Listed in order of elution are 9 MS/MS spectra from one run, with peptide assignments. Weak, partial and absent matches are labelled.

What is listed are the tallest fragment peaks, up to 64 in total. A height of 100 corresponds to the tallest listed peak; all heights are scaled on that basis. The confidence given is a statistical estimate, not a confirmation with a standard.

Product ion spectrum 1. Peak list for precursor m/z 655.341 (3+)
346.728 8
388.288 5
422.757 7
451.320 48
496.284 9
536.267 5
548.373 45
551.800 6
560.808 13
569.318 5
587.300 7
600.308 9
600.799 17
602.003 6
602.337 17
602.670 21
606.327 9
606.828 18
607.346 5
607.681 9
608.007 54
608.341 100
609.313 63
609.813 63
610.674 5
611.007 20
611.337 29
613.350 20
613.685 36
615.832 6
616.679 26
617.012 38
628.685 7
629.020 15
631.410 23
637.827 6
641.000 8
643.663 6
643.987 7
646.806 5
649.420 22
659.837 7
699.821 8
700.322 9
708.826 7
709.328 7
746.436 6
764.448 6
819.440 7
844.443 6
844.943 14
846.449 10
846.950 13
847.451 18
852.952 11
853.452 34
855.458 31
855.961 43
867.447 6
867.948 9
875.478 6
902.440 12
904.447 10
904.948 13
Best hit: [TMTpro]-GRRTS[Phospho]EEDTPK[TMTpro]
Conf.: fair, 75%
Alternatives: [TMTpro]-GRRT[Phospho]SEEDTPK[TMTpro] (speculative, 20%)
Peak assignments, taking the likeliest candidate: 422.757 [b5-H3PO4²⁺] | 451.320 [y1] | 536.267 [b6²⁺] | 548.373 [y2] | 551.800 [b7-H3PO4²⁺] | 609.313 [b8-H3PO4²⁺] | 609.813 [b8-H3PO4²⁺ iso1] | 631.410 [y3-H2O] | 649.420 [y3] | 659.837 [b9-H3PO4²⁺] | 699.821 [b9-H2O²⁺] | 700.322 [b9-H2O²⁺ iso1] | 708.826 [b9²⁺] | 709.328 [b9²⁺ iso1] | 746.436 [y4-H2O] | 764.448 [y4] | 875.478 [y5-H2O]

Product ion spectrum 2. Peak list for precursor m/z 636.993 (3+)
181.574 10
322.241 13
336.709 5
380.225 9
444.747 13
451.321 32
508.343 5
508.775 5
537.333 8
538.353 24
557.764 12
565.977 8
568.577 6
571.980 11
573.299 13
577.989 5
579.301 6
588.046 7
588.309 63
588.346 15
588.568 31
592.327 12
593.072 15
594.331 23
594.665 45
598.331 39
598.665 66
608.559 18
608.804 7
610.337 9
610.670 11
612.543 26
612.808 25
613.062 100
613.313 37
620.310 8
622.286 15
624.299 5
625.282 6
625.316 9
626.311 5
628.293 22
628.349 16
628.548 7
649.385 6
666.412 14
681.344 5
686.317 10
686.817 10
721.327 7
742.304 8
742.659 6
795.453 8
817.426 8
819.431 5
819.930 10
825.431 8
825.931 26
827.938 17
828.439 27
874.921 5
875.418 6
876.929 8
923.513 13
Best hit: [TMTpro]-ARAS[Phospho]SEGAEQSK[TMTpro]
Conf.: good, 85%
Alternatives: [TMTpro]-ARASS[Phospho]EGAEQSK[TMTpro] (speculative, 15%)
Peak assignments, taking the likeliest candidate: 336.709 [b4-H3PO4²⁺] | 380.225 [b5-H3PO4²⁺] | 444.747 [b6-H3PO4²⁺] | 451.321 [y1] | 508.775 [b8-H3PO4²⁺] | 538.353 [y2] | 557.764 [b8²⁺] | 573.299 [b9-H3PO4²⁺] | 622.286 [b9²⁺] | 649.385 [y3-NH3] | 666.412 [y3] | 686.317 [b10²⁺] | 686.817 [b10²⁺ iso1] | 795.453 [y4] | 923.513 [y6]

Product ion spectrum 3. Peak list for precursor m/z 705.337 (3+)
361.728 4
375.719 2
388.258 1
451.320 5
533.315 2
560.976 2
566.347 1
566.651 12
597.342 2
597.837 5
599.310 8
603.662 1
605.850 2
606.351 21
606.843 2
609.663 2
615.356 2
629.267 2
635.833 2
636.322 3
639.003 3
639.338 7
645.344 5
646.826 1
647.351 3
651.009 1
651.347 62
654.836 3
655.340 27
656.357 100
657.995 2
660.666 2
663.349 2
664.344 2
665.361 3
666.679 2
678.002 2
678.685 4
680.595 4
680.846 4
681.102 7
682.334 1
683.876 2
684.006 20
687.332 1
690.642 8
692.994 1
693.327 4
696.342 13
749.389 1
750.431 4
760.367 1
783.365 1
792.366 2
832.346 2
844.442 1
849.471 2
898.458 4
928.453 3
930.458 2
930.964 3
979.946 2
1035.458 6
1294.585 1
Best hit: [Acetyl]-M[Oxidation]EPSGGGLGPGRGT[Phospho]RDK[TMTpro]
Conf.: good, 90%
Alternatives: n/a
Peak assignments: 361.728 [y3²⁺] | 451.320 [y1] | 566.347 [y2] | 599.310 [y15³⁺] | 615.356 [y9-H3PO4²⁺] | 635.833 [y8²⁺] | 655.340 [y9-H2O²⁺] | 664.344 [y9²⁺] | 684.006 [p-CH4SO³⁺] | 783.365 [b16-H3PO4²⁺] | 832.346 [b16²⁺] | 849.471 [y15-H3PO4²⁺] | 898.458 [y15²⁺] | 1294.585 [b14-H3PO4]

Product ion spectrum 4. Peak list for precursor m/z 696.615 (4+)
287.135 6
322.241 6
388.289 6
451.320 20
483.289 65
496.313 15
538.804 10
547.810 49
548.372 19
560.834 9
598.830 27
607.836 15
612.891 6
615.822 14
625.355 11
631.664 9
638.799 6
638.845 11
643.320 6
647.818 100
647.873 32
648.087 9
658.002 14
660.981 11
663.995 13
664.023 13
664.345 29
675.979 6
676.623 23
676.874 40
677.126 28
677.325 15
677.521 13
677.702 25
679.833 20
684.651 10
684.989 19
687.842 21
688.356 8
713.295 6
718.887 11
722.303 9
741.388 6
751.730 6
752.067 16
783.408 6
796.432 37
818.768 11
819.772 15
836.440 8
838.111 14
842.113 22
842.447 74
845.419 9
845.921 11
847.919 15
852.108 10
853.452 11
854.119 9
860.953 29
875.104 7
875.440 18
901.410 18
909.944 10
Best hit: [TMTpro]-QK[TMTpro]GS[Phospho]EENLDETREQK[TMTpro]
Conf.: good, 90%
Alternatives: n/a
Peak assignments: 451.320 [y1] | 483.289 [y5²⁺] | 496.313 [b4-H3PO4²⁺] | 538.804 [y6-H2O²⁺] | 547.810 [y6²⁺] | 560.834 [b5-H3PO4²⁺] | 625.355 [b6-H3PO4²⁺] | 718.887 [y9²⁺] | 783.408 [y10²⁺] | 796.432 [b9-H3PO4²⁺] | 845.419 [b9²⁺] | 845.921 [b9²⁺ iso1] | 860.953 [b10-H3PO4²⁺] | 909.944 [b10²⁺]

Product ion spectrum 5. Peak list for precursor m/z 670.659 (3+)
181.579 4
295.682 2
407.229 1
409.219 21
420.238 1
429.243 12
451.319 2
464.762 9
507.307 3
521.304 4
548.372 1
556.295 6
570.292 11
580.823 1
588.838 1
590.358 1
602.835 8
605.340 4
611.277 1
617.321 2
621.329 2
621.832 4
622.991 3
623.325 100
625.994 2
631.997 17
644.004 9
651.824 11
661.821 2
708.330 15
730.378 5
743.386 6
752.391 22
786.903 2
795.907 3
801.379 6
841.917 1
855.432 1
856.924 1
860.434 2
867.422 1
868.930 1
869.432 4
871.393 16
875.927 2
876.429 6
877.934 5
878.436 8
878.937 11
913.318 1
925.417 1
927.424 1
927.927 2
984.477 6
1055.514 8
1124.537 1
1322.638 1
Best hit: [TMTpro]-ERPTS[Phospho]AIYPSDSFR
Conf.: good, 90%
Alternatives: [TMTpro]-ERPT[Phospho]SAIYPSDSFR (speculative, 5%)
Peak assignments, taking the likeliest candidate: 295.682 [b2²⁺] | 409.219 [y3] | 429.243 [b5-H3PO4²⁺] | 464.762 [b6-H3PO4²⁺] | 521.304 [b7-H3PO4²⁺] | 570.292 [b7²⁺] | 590.358 [b2] | 602.835 [b8-H3PO4²⁺] | 611.277 [y5] | 651.824 [b8²⁺] | 661.821 [y12-H3PO4²⁺] | 708.330 [y6] | 752.391 [b11-H3PO4²⁺] | 795.907 [b12-H3PO4²⁺] | 801.379 [b11²⁺] | 869.432 [b13-H3PO4²⁺] | 871.393 [y7] | 984.477 [y8] | 1055.514 [y9] | 1124.537 [y10-H3PO4] | 1322.638 [y12-H3PO4]

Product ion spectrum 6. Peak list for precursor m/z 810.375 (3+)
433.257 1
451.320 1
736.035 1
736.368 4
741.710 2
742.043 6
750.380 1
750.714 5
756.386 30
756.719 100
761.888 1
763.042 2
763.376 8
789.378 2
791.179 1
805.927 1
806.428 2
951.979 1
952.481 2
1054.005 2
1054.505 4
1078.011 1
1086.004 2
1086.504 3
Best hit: [Acetyl]-T[Phospho]M[Oxidation]RYENFQNLEREEK[TMTpro]
Conf.: fair, 70%
Alternatives: [Acetyl]-TM[Oxidation]RY[Phospho]ENFQNLEREEK[TMTpro] (speculative, 20%)
Peak assignments, taking the likeliest candidate: 433.257 [y4²⁺] | 451.320 [y1] | 736.035 [y14³⁺] | 805.927 [y10²⁺] | 806.428 [y10²⁺ iso1] | 951.979 [y12²⁺] | 952.481 [y12²⁺ iso1]

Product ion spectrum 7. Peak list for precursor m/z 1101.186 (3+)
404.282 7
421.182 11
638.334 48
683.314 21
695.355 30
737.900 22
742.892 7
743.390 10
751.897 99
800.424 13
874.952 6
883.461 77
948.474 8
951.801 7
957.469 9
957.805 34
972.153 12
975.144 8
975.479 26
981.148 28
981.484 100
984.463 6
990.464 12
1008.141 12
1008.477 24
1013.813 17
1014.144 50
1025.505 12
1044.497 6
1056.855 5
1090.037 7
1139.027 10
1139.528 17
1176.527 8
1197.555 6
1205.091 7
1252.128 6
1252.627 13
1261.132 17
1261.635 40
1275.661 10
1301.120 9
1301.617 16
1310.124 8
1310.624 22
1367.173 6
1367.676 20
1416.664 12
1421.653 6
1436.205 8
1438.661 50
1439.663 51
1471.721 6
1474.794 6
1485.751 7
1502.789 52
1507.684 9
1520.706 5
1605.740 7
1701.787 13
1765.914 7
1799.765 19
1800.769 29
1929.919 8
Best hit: [TMTpro]-VVGGRENGSDNLPPS[Phospho]PGSGDQTLPDHAPF
Conf.: good, 90%
Alternatives: n/a
Peak assignments: 404.282 [b1] | 421.182 [internal PDHA] | 638.334 [b10²⁺] | 683.314 [y6] | 695.355 [b11²⁺] | 742.892 [b12-H2O²⁺] | 743.390 [b12-NH3²⁺] | 751.897 [b12²⁺] | 800.424 [b13²⁺] | 883.461 [b15-H3PO4²⁺] | 1008.477 [y9-NH3] | 1025.505 [y9] | 1044.497 [b18-NH3²⁺] | 1090.037 [b20-H3PO4²⁺] | 1139.027 [b20²⁺] | 1139.528 [b20²⁺ iso1] | 1197.555 [y11] | 1261.132 [b23-H3PO4²⁺] | 1261.635 [b23-H3PO4²⁺ iso1] | 1275.661 [b10] | 1301.120 [b23-H2O²⁺] | 1301.617 [b23-NH3²⁺] | 1310.124 [b23²⁺] | 1310.624 [b23²⁺ iso1] | 1367.173 [b25-H3PO4²⁺] | 1367.676 [b25-H3PO4²⁺ iso1] | 1438.661 [y14] | 1439.663 [y14 iso1] | 1474.794 [a12] | 1485.751 [b12-NH3] | 1502.789 [b12] | 1507.684 [y15-H3PO4] | 1701.787 [y17-H3PO4] | 1765.914 [b15-H3PO4] | 1799.765 [y17] | 1800.769 [y17 iso1]

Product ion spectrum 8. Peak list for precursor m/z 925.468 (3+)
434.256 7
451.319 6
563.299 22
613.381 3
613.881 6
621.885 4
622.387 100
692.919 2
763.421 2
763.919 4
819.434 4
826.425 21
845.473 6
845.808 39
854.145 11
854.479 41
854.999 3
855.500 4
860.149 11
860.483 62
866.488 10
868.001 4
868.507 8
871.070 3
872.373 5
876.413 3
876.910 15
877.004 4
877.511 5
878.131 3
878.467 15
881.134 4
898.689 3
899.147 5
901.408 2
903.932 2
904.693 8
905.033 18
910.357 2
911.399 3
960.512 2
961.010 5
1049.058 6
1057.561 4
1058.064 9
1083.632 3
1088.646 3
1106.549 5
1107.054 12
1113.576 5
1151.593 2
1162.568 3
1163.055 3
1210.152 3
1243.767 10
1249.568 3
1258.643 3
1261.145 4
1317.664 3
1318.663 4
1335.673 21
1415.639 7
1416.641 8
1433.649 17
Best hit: [TMTpro]-EEPPS[Phospho]PVETT[Phospho]PPRSLLEK[TMTpro]
Conf.: fair, 70%
Alternatives: [TMTpro]-EEPPS[Phospho]PVET[Phospho]TPPRSLLEK[TMTpro] (speculative, 20%)
Peak assignments, taking the likeliest candidate: 434.256 [b1] | 451.319 [y1] | 563.299 [b2] | 613.381 [y8-H2O²⁺] | 622.387 [y8²⁺] | 763.421 [y10²⁺] | 763.919 [y10²⁺ iso1] | 826.425 [b5-H3PO4] | 877.004 [y13-H3PO4²⁺] | 877.511 [y13-H3PO4²⁺ iso1] | 960.512 [y14-H3PO4²⁺] | 961.010 [y14-H3PO4²⁺ iso1] | 1057.561 [y16-H3PO4²⁺] | 1106.549 [y16²⁺] | 1107.054 [y16²⁺ iso1] | 1151.593 [b8-H3PO4] | 1162.568 [y17-NH3²⁺] | 1243.767 [y8] | 1249.568 [b8] | 1433.649 [b10-H3PO4]

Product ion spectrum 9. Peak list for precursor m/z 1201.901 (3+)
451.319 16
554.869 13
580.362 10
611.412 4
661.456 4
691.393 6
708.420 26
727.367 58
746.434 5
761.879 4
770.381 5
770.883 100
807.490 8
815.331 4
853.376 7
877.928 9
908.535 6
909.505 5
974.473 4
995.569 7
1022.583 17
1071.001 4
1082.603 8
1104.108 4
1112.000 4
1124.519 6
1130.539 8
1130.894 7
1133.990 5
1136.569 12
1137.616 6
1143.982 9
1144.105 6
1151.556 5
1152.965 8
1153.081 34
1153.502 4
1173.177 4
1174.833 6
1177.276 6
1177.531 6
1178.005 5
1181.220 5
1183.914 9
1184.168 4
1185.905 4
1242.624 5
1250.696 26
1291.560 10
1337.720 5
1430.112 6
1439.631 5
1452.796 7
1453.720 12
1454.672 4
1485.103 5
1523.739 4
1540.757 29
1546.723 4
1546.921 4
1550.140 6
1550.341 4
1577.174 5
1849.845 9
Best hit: [TMTpro]-AIQEYIDLSS[Phospho]DTEDVSPNC[Carbamidomethyl]SSTVQEK[TMTpro]
Conf.: tentative, 60%
Alternatives: [TMTpro]-AIQEYIDLSSDT[Phospho]EDVSPNC[Carbamidomethyl]SSTVQEK[TMTpro] (speculative, 25%); [TMTpro]-AIQEYIDLSSDTEDVS[Phospho]PNC[Carbamidomethyl]SSTVQEK[TMTpro] (speculative, 10%)
Peak assignments, taking the likeliest candidate: 451.319 [y1] | 580.362 [y2] | 691.393 [y3-NH3] | 708.420 [y3] | 727.367 [y10²⁺] | 746.434 [b4] | 761.879 [y11-H2O²⁺] | 770.883 [y11²⁺] | 807.490 [y4] | 877.928 [y13²⁺] | 908.535 [y5] | 909.505 [b5] | 995.569 [y6] | 1022.583 [b6] | 1082.603 [y7] | 1133.990 [y17²⁺] | 1137.616 [b7] | 1242.624 [y8] | 1250.696 [b8] | 1291.560 [y20²⁺] | 1337.720 [b9] | 1453.720 [y10] | 1523.739 [y11-NH3] | 1540.757 [y11] | 1849.845 [b13]

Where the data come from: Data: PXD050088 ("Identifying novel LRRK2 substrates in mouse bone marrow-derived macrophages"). The biological source of the sample is Mus musculus. The study asks how the Parkinson's disease-linked LRRK2 G2019S variant, and a kinase-dead D1994A mutant, change LRRK2 substrate phosphorylation in mouse bone marrow-derived macrophages after lysosomal damage. Wild-type and mutant macrophages, untreated or treated with LLOMe, were compared by TMTpro 16-plex proteomics and phosphoproteomics with four replicates per condition. Sample details: material: bone marrow-derived macrophages. The digest was prepared with trypsin. Instrument used: Orbitrap Eclipse. Fragmentation used: CID.